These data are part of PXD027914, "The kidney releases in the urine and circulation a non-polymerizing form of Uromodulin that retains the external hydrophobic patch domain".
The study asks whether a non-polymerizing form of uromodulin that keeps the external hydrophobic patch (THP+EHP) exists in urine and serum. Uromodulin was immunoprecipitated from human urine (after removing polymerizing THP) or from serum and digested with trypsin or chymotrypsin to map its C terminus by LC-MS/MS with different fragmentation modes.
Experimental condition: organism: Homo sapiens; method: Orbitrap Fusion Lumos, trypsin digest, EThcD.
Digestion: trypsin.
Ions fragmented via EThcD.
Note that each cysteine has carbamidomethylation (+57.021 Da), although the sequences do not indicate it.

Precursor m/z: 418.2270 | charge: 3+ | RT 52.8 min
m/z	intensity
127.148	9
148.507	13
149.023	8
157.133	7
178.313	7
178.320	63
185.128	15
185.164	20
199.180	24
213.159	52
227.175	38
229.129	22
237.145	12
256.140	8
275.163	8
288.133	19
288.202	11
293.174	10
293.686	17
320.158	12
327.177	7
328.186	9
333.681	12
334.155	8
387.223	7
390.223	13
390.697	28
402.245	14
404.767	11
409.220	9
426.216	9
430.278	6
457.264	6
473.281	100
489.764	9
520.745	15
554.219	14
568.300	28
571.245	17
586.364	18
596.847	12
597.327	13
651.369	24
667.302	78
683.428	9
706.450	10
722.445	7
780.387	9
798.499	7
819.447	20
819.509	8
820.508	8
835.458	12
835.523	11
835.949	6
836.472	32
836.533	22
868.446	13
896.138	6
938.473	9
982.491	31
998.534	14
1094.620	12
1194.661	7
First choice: THADELIANLR (99%)
Modified residues: none
Chemical formula: C53H89N17O18
Error: +1.6 ppm
Cleavages seen: 8 of 10
Observed mass: 1251.659 Da
Peak annotations: IA-CO internal = 157.133, IA internal = 185.128, LI-CO internal = 199.180, LI internal = 227.175, y4++ = 237.145, c2+ = 256.140, y2+ = 288.202, y5++ = 293.686, c3+ = 327.177, b6++ = 334.155, b7++ = 390.697, y3+ = 402.245, b8++ = 426.216, z4+ = 457.264, y4+ = 473.281, b5+ = 554.219, z10++ = 568.300, c5+ = 571.245, y5+ = 586.364, b6+ = 667.302, z6+ = 683.428, b7+ = 780.387, c8+ = 868.446, c9+ = 982.491, z9+ = 998.534